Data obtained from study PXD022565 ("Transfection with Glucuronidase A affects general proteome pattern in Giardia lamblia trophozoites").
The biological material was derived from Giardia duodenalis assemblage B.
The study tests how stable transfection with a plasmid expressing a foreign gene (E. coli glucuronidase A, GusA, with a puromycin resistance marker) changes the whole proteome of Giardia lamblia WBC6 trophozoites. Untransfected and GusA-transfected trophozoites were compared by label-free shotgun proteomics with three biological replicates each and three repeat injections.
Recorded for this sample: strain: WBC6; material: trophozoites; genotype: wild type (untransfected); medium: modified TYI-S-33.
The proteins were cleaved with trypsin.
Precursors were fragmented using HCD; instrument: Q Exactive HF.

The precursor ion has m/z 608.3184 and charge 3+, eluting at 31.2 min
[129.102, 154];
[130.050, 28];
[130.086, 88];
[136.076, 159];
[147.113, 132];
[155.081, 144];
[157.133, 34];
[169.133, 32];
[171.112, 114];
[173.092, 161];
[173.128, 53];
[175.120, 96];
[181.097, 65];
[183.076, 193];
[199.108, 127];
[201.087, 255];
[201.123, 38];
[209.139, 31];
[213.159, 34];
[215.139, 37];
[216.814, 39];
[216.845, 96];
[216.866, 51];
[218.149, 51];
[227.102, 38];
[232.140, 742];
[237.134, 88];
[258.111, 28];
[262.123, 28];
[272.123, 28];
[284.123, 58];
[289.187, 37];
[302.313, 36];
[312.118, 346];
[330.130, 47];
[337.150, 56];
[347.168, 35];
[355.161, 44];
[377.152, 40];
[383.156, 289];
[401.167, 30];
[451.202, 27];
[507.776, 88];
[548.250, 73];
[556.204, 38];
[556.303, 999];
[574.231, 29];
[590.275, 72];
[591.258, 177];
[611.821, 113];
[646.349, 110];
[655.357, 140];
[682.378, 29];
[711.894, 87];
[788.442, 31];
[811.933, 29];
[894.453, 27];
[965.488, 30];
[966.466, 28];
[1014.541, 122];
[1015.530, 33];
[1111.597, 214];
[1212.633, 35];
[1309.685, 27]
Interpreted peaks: y(1) +K at 147.113; y(2) +A at 218.149; y(3) +A at 289.187; y(7) at 788.442; y(9) +PE at 1014.541; y(9)^2+ at 507.776; y(10) +P at 1111.597; y(10)^2+ at 556.303; y(11) +T at 1212.633; y(12) +P at 1309.685; y(12)^2+ at 655.357; y(13)^2+ +L at 711.894; y(15)^2+ +EA at 811.933; b(2) +EA at 201.087; b(3) +E at 330.130; b(4) +A at 401.167; y(1)-H2O at 129.102; y(1)-NH3 at 130.086; y(2)-NH3 at 201.123; y(12)-H2O^2+ at 646.349; b(2)-H2O at 183.076; b(3)-H2O at 312.118; b(4)-H2O at 383.156; a(2) at 173.092; internal PT-CO at 171.112; internal PT-H2O at 181.097; internal PT at 199.108; internal PE at 227.102; internal AEA at 272.123
Hits:
1) EAEALPTPPEKELEAAK (99%)
Modified residues: none
Precursor mass error: -1.4 ppm
Intensity explained: 60%
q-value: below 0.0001
Precursor neutral mass: 1821.933 Da
Residues the ladder does not order: E1-A2, P9-E10, K11-E14